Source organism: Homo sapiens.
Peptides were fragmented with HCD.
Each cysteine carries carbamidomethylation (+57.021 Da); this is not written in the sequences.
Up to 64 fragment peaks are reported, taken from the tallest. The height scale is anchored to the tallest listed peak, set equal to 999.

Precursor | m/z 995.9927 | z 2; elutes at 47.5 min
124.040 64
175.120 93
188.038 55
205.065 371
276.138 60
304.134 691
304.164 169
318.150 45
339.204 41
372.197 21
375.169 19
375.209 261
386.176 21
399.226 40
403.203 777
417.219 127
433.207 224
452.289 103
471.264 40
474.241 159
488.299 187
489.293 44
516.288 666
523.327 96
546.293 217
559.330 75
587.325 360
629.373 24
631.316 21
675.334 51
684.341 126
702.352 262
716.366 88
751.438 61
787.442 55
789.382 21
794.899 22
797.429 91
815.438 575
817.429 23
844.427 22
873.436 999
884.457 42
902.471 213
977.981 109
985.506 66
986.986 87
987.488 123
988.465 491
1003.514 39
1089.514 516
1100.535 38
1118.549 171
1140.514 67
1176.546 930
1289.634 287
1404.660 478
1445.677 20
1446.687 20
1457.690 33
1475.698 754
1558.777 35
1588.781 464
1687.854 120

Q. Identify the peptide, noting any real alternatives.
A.
- GM[Oxidation]VVIADLSTDPTELEER (almost certain, 99%)

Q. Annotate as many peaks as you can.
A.
ion	m/z
y1	175.120
y2	304.164
y3	433.207
y4	546.293
y5	675.334
y7	873.436
y8	988.465
y9	1089.514
y10	1176.546
y11	1289.634
y12	1404.660
y13	1475.698
y14	1588.781
y14 2+	794.899
y15	1687.854
y15 2+	844.427
b2	205.065
b3	304.134
b4	403.203
b5	516.288
b6	587.325
b7	702.352
b8	815.438
b9	902.471
b10	1003.514
b11	1118.549
b15	1558.777
y13-H2O	1457.690
b4-CH4SO	339.204
b5-CH4SO	452.289
b6-CH4SO	523.327
b7-H2O	684.341
b8-CH4SO	751.438
b8-H2O	797.429
b9-H2O	884.457
b10-H2O	985.506
b11-H2O	1100.535
a3	276.138
a4	375.209
a6	559.330
a8	787.442
parent-H2O 2+	986.986
parent-NH3 2+	987.488
int(VIAD)	399.226